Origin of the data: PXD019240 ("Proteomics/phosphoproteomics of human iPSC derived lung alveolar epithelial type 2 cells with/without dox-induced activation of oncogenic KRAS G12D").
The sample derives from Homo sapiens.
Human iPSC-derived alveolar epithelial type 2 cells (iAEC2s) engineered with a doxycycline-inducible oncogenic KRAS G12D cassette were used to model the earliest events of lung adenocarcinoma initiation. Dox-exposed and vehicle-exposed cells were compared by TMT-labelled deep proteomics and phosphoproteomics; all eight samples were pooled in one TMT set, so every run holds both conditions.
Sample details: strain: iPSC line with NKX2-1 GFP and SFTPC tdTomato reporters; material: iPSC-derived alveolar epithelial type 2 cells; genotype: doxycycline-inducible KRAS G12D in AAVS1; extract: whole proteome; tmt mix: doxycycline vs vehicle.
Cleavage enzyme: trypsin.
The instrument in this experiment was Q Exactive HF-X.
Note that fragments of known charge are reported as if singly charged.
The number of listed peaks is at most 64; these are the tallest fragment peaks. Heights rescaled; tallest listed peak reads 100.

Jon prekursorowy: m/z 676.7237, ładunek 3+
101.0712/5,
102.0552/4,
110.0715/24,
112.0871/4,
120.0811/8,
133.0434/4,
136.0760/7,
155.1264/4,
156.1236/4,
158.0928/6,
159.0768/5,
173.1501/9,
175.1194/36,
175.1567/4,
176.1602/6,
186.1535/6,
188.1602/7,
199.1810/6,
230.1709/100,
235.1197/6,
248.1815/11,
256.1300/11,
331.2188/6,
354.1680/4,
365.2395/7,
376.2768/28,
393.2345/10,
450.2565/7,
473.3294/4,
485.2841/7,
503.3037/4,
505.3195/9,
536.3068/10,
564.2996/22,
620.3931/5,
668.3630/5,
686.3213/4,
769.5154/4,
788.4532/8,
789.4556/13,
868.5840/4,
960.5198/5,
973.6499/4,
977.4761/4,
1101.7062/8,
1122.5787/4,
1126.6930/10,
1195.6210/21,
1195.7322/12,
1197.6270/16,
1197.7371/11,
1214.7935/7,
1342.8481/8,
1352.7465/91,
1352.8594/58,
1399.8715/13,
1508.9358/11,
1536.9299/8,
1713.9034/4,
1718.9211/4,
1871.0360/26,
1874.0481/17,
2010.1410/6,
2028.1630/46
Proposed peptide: (tmt)-TTALK(tmt)QLQGHMWR
Certainty: 0.99
Modifications: a TMT 6/10/11-plex tag on the N-terminus and a TMT 6/10/11-plex tag on K5 | Chemical formula: C85[13C]8H152N24[15N]2O22S | Theoretical neutral mass: 2027.1504 Da | Bonds covered: 9 of 12 | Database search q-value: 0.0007 | Taxon: Homo sapiens | Precursor neutral mass: 2027.149 Da
Annotated peaks: 101.07 imm. Q; 110.07 imm. H; 112.09 imm. R-17; 158.09 y1-17; 175.12 y1; 230.17 whole tag; 331.22 b1; 503.30 b3; 686.32 y5; 973.65 b5; 1101.71 b6; 1214.79 b7; 1342.85 b8; 1399.87 b9; 1508.94 a10; 1536.93 b10; 2028.16 precursor